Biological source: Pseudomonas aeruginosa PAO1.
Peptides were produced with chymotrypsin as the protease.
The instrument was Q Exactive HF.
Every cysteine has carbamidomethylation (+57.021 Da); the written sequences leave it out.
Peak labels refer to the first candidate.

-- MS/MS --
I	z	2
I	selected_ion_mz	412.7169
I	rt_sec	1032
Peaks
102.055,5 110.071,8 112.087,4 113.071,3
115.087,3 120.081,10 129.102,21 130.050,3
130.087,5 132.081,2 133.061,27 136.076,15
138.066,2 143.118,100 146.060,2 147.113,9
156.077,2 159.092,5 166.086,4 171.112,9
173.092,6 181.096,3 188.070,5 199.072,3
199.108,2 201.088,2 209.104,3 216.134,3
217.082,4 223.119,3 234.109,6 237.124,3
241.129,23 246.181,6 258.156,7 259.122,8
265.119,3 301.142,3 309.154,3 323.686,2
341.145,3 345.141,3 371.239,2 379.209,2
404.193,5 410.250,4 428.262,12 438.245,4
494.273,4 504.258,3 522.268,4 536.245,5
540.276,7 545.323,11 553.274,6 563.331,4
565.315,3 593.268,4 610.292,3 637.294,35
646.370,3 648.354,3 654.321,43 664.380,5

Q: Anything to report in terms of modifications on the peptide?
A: No modification to report.

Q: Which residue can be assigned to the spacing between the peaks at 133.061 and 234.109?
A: The residue mass of threonine (T) is 101.048, which matches the gap of 101.048.

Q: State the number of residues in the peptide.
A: Its length is 7 residues.

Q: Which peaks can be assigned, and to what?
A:
  112.087 imm. R-17
  133.061 y1
  136.076 imm. Y
  143.118 a2
  171.112 b2
  217.082 y2-17
  234.109 y2
  237.124 int. YT-28
  258.156 int. TR
  265.119 int. YT
  371.239 int. LTR
  410.250 b4-18
  428.262 b4
  522.268 int. TRYT
  536.245 y4-17
  553.274 y4
  637.294 y5-17
  654.321 y5

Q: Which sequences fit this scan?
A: GLTRYTN, 99%

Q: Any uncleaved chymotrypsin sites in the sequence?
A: missed=2; after L2 and Y5.

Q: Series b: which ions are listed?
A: b2 and b4.